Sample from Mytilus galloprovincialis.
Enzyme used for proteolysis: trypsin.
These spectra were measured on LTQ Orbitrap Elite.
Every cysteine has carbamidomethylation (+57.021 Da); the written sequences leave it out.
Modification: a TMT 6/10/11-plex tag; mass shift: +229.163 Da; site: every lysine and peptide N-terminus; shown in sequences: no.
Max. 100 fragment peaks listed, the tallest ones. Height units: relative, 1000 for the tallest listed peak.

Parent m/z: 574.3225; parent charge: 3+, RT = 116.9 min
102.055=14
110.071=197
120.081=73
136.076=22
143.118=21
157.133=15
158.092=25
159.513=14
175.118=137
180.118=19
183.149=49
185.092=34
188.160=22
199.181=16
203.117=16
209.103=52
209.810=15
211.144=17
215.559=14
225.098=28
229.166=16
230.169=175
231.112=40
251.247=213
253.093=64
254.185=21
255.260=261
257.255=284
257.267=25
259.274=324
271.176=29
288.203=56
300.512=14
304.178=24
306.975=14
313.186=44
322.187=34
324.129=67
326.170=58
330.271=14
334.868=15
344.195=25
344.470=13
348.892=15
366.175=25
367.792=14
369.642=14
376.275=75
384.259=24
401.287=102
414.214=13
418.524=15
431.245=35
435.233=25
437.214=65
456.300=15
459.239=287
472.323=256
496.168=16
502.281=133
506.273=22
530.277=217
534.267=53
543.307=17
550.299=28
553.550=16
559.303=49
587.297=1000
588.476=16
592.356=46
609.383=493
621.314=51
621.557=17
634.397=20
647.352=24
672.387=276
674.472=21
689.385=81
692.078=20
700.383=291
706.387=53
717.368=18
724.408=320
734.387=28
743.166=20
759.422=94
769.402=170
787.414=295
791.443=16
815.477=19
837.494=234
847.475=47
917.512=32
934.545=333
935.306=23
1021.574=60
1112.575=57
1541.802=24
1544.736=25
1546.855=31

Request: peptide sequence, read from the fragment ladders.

Precursor m/z 574.3225 at 3+ works out to 1719.946 Da neutral mass.

y ladder as read from the C-terminus, with water plus a proton (19.018) as the base:
y1 175.118: +156.100 = R
y2 288.203: +113.085 = L/I
y3 401.287: +113.084 = L/I
y4 472.323: +71.036 = A
y5 609.383: +137.060 = H
y6 724.408: +115.025 = D
y7 837.494: +113.086 = L/I
y8 934.545: +97.051 = P
y9 1021.574: +87.029 = S
MH+ minus the last y ion: 699.38 = a gap, not read here

The b ions, taken from the N-terminus, build up from a proton (1.007):
b2 459.239: +458.232 = a mass that would fit D + N, after taking off the terminal +229.16
b3 530.277: +71.038 = A
b4 587.297: +57.020 = G
b5 700.383: +113.086 = L/I
b6 787.414: +87.031 = S
b ion 1112.575: +325.161 = a gap, not read here

What the steps support is [gap 458.232]AGLSPLDHALLR; they leave the rest open. I and L are not distinguished.

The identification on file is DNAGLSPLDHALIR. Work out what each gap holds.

Gap 458.232 -> (+229.16)-DN (458.233)
The whole peptide comes to 1719.947 Da, against 1719.946 measured.

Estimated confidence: very high, 99%
Peak annotations:
imm. H 110.071
y1-NH3 158.092
y1 175.118
internal PL-CO 183.149
internal SP 185.092
internal HA 209.103
internal PL 211.144
internal DH-CO 225.098
intact tag 230.169
internal DH 253.093
y2-NH3 271.176
y2 288.203
internal HAL 322.187
internal DHA 324.129
internal PLD 326.170
internal LDH 366.175
y3-NH3 384.259
y3 401.287
a2 431.245
internal LDHA 437.214
b2 459.239
y4 472.323
a3 502.281
b3 530.277
internal PLDHA 534.267
a4 559.303
b4 587.297
y5-NH3 592.356
y5 609.383
internal PLDHAL 647.352
a5 672.387
b5 700.383
y6 724.408
a6 759.422
b6-H2O 769.402
b6 787.414
y7 837.494
y8-NH3 917.512
y8 934.545
y9 1021.574
b9 1112.575